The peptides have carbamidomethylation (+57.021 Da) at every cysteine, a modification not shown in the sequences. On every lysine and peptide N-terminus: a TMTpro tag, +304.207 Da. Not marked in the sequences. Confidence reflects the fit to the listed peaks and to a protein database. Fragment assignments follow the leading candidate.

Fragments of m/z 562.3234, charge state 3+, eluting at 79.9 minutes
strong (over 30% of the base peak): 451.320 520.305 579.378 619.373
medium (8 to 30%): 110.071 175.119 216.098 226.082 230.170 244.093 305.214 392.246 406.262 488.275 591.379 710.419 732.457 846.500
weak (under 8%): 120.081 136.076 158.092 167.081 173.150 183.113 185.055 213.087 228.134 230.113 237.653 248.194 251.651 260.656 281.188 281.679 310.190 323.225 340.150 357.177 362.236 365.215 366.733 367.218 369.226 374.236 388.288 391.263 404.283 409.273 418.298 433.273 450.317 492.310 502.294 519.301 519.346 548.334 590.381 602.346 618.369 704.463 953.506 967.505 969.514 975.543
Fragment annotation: internal-NE-CO at 216.10; internal-NE-H2O at 226.08; internal-QV at 228.13; internal-NE at 244.09; y2-NH3^2 at 281.68; intact tag at 305.21; internal-INE at 357.18; b1 at 392.25; y1 at 451.32; a2 at 492.31; b2-H2O at 502.29; b2 at 520.31; y2 at 579.38; a3 at 591.38; b3-NH3 at 602.35; b3 at 619.37; a4 at 704.46; y3 at 710.42; b4 at 732.46; b5 at 846.50; y5 at 953.51; b6 at 975.54
What it could be:
* SQVINEMQK [99%]
Modified residues: only the fixed ones
Calculated monoisotopic mass: 1683.9475 Da
Protein's organism: Homo sapiens
Order not shown by the fragments: none

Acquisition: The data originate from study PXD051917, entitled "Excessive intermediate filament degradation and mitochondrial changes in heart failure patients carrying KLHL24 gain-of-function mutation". The sample comes from Homo sapiens. Proteins were digested with trypsin. Setup: Orbitrap Exploris 480, HCD.